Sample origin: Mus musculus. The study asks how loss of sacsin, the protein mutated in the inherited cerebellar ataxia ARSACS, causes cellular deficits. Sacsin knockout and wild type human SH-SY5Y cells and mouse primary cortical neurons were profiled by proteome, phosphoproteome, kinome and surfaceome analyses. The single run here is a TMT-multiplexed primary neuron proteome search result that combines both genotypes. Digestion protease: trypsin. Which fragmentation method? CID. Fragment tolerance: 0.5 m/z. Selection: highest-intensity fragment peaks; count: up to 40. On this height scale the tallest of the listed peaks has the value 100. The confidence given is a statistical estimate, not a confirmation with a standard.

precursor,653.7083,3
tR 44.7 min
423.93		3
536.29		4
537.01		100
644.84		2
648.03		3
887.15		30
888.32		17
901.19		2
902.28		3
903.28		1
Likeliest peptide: [TMT6plex]-NENANDPELK[TMT6plex]K[TMT6plex]
Est. probability: 60%
Next best: none of these [40%]
Neutral mass: 1958.103 Da
Peak identities: 423.93: y3 2+, 537.01: y5 2+, 887.15: b6, 648.03: precursor-H2O 3+, 888.32: b6 isotope